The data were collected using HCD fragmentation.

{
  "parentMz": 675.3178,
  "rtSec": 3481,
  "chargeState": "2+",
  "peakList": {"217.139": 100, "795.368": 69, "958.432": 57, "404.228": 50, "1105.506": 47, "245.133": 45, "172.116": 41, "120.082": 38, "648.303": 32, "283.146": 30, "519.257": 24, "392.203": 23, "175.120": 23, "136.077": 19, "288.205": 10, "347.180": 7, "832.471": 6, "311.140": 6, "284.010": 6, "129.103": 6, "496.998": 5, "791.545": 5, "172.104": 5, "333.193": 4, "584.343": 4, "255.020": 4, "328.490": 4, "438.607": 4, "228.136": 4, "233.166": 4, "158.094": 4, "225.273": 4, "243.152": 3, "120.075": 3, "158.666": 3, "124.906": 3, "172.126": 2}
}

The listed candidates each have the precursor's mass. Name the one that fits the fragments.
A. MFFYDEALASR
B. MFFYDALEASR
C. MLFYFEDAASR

C. b and y ions matched in the spectrum: 2 for A, 2 for B and 10 for C.

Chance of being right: 99%
Annotation:
120.082: immonium F
136.077: immonium Y
158.094: y1-17
175.120: y1
217.139: a2
245.133: b2
283.146: int FY-28
311.140: int FY
333.193: y3
392.203: b3
404.228: y4
519.257: y5
648.303: y6
795.368: y7
958.432: y8
1105.506: y9